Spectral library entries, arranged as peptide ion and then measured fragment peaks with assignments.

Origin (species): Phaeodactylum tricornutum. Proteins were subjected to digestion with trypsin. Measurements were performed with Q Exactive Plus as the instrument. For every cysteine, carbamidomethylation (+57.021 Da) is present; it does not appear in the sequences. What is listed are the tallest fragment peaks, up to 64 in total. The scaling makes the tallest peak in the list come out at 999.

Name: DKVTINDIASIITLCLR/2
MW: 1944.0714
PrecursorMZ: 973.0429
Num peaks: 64
136.076 386
143.118 138
147.112 143
159.091 180
169.133 155
173.128 72 internal VT-28
175.118 418 y1
183.148 190
185.091 65
187.143 67 internal TI-28
197.127 155 internal TI-18
201.122 241 internal VT
211.143 82
214.117 62
215.138 186 internal TI
226.118 473 b2-18
227.101 87 b2-17
227.174 73 internal II
228.133 86 internal IN
230.076 66 internal ND
242.148 88
243.108 182
244.092 66
244.128 488 b2
261.122 70
300.128 380
312.155 78
325.186 324 b3-18
326.170 67 b3-17
327.166 74
343.196 407 b3
355.160 220
357.212 142
368.193 131
413.212 84
426.228 173 b4-18
440.249 65
444.247 142 b4
529.334 67 a5
531.286 146
539.318 87 b5-18
557.327 154 b5
616.325 89
662.367 210 y5
683.374 138
775.442 234 y6
786.396 147 b7
794.386 72
888.526 85 y7
922.446 89
975.566 344 y8
976.554 187
1046.602 870 y9
1121.575 147
1159.681 464 y10
1235.701 267
1236.671 145
1274.709 271 y11
1275.719 303 y11 iso1
1388.755 999 y12
1461.775 149
1501.836 284 y13
1602.882 618 y14
1701.946 195 y15
ID confidence: 0.99

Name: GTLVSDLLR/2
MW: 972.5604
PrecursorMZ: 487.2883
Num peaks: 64
68.957 20
70.066 96
72.081 197 V immonium
74.060 33 T immonium
84.045 29
84.081 40
86.060 27
86.097 999 L/I immonium
87.055 18
102.055 17
110.071 23
112.087 16 R-17 immonium
113.071 41
120.080 173
129.102 55
130.064 24
130.086 21
131.081 79 a2
132.080 19
136.075 84
141.065 48 b2-18
143.117 17
147.112 44
158.092 25 y1-17
159.076 71 b2
159.091 96
165.101 24
170.059 58
173.128 55
175.118 164 y1
185.164 128 internal LV-28
187.143 33 internal TL-28
193.097 16
199.179 41 internal LL-28
200.142 24
201.122 26
213.159 37 internal LV
215.138 30 internal TL
226.154 36
227.174 18 internal LL
243.131 28
254.149 248 b3-18
260.196 35
264.169 28
268.165 19
271.176 33 y2-17
272.173 37
276.131 28
288.203 26 y2
316.149 29 internal SDL
318.144 21
401.285 144 y3
415.216 21 internal LVSD
429.235 17 internal SDLL
490.234 17
516.312 46 y4
603.343 407 y5
674.405 32
684.395 16 y6-18
702.410 261 y6
724.333 19
773.429 16
787.490 18
815.496 80 y7
ID confidence: 0.99

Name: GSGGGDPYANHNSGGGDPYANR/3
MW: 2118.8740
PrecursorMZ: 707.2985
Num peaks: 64
157.060 17
172.071 116 internal GGG
175.118 77 y1
184.071 144 b3-18
196.071 40
202.081 33 b3
213.098 18
214.082 16
224.065 16
230.076 57 internal GGD
233.127 113 internal PY-28
235.082 19
241.092 45 b4-18
252.108 83 internal NH
259.102 52 b4
261.122 62 internal PY
281.087 17
287.097 140 internal GGGD
289.160 20 y2
298.114 40 b5-18
310.660 69 y5^2
332.158 57 internal PYA
356.118 19
360.197 65 y3
374.128 41
395.129 47
413.140 98 b6-18
431.148 35 b6
446.202 50 internal PYAN
523.260 47 y4
535.715 53
555.264 17
583.255 49
588.291 18
588.400 47
603.286 45 y5-17
606.833 18
620.312 999 y5
622.770 47 y12^2
625.230 41
662.768 20
671.280 17 y13-17^2
679.794 18 y13^2
697.302 39 internal PYANHN
698.297 43
715.310 39 y14^2
715.808 41 y14^2 iso1
784.330 16
788.327 20 y15-17^2
792.360 32 y7
793.281 18
796.844 42 y15^2
836.859 105 y16-17^2
845.368 240 y16^2
849.381 57 y8
906.401 114 y9
988.925 35
993.437 172 y10
1053.403 68
1070.426 152
1090.454 21 y11-17
1107.476 143 y11
1244.532 55 y12
1358.572 17 y13
ID confidence: 0.99

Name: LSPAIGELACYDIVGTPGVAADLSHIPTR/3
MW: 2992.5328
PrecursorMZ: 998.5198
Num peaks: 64
226.155 38
232.075 43 internal AC
254.150 81 internal PGV
254.186 55
256.129 120 internal SPA
280.165 66 b3-18
282.181 155 internal PAI
300.156 80 internal IGE
325.187 51 internal PGVA
341.218 89 a4
351.203 46 b4-18
369.214 218 b4
371.192 45 internal AIGE
373.219 518 y3
439.128 137 internal CYD
440.253 38
454.305 42 a5
468.243 127 internal PAIGE
482.300 81 b5
486.305 114 y4
510.166 85 internal ACYD
511.254 54 internal PGVAAD
540.794 47 y10^2
552.211 46 internal CYDI
553.334 36
555.281 34
581.331 119 y11-18^2
623.255 79
623.365 89 y5
652.371 81
667.365 414 y13^2
710.396 132 y6
717.893 34 y14^2
739.399 35
746.406 47 y15^2
781.450 38 b8
795.937 34 y16^2
796.511 70
809.313 64
812.398 56
823.479 260 y7
848.421 48
852.490 42 b9
922.396 60
938.505 141 y8
961.515 75
975.452 42
1009.544 200 y9
1021.474 33
1080.582 335 y10
1090.489 226
1107.558 52
1203.569 88
1236.670 115 y12
1256.636 47 y24^2
1290.606 81 b12
1302.639 51
1333.725 999 y13
1434.773 90 y14
1473.777 56 y15-18
1491.792 478 y15
1590.862 198 y16
1703.942 39 y17
1818.976 35 y18
ID confidence: 0.99

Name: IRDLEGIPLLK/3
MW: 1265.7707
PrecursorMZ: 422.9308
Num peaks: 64
88.040 33 D immonium
98.097 138
99.484 90
102.055 194 E immonium
110.071 38
120.081 279
129.102 405 y1-18
130.049 32
130.086 180 y1-17
136.075 38
143.117 999
147.112 349 y1
159.091 95
171.111 39
175.118 146
183.149 315
185.092 31
186.123 46
193.114 25 b3^2
199.180 778
201.123 113
204.133 263
211.143 573
215.138 27
227.175 119
229.117 35
235.671 273 y4^2
242.185 44 y2-18
244.165 151
253.166 34 b2-17
256.201 101
260.196 430 y2
272.134 30
288.202 29
299.098 45
303.201 38
317.109 46
324.226 149 internal IPL
357.216 35
360.222 29
370.170 26
373.279 116 y3
383.194 25
385.217 268 b3
388.179 40
416.182 45
447.255 211
470.333 601 y4
498.300 175 b4
520.185 26
561.314 220
599.355 25
619.302 686
627.343 136 b5
638.346 27
640.432 45 y6
656.371 168 a6
666.358 28 b6-18
674.398 140
684.364 849 b6
732.378 152
769.450 141 a7
797.447 27 b7
1082.821 29
ID confidence: 0.99

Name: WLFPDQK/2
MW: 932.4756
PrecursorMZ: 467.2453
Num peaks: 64
101.071 91 Q immonium
102.056 34
110.071 91
120.080 387 F immonium
129.066 36
129.102 435 y1-18
130.065 211
130.086 138 y1-17
132.081 244
136.075 128
141.102 115
143.118 151
147.112 182 y1
159.091 794 W immonium
169.097 81
170.059 657
175.118 138
187.086 138
200.141 369
201.122 76
204.133 37
210.126 37
213.086 108 internal PD
217.133 90 internal FP-28
227.154 115
228.133 72
230.113 35
232.112 85
233.163 32
239.149 95
240.133 118
245.127 70 internal FP
254.148 34
255.148 664
257.159 263 y2-18
258.144 524 y2-17
268.128 33
270.143 74
272.174 999 a2
275.170 344 y2
283.142 181
299.169 90
300.169 283 b2
341.145 176 internal PDQ
346.207 37
351.692 155
360.153 100 internal FPD
390.196 110 y3
402.217 110
438.195 62
447.251 68
470.225 95 y4-17
473.234 89
487.250 799 y4
534.287 167
551.282 32
568.307 33
586.317 123
605.324 140
616.306 110 y5-18
634.316 546 y5
702.375 547
705.398 98
747.400 203 y6
ID confidence: 0.99